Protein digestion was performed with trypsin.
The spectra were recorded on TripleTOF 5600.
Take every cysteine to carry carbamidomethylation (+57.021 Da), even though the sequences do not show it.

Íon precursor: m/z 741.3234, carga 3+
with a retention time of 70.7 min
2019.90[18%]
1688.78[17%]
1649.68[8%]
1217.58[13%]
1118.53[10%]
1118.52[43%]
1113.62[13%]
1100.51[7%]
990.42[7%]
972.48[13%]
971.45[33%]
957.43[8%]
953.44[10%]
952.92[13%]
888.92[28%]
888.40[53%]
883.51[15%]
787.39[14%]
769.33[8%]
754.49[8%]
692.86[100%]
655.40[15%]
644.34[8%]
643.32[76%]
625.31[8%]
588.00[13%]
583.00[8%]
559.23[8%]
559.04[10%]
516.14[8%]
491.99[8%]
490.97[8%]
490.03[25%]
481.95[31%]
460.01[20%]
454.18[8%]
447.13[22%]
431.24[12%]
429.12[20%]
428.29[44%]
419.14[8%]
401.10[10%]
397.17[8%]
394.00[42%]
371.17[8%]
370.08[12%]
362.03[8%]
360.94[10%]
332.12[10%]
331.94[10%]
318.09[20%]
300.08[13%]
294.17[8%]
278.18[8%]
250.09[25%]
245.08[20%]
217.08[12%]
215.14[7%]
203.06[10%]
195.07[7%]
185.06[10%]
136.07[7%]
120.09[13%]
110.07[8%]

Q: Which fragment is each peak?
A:
y3 +HFK: 431.24
y5 +PD: 643.32
y9: 971.45
y10 +F: 1118.53
y11 +V: 1217.58
y15²⁺: 787.39
y16 +D: 1688.78
y17²⁺ +S: 888.40
y18²⁺ +E: 952.92
y19 +D: 2019.90
b2 +DS: 203.06
b3 +D: 318.09
b4 +E: 447.13
y5-H2O: 625.31
y6-NH3²⁺: 371.17
y9-H2O: 953.44
y10-H2O: 1100.51
b2-H2O: 185.06
b3-H2O: 300.08
b4-H2O: 429.12
immonium H: 110.07

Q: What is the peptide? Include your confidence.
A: DSDESDGGELVFGGVDPDHFK
Confidence: very high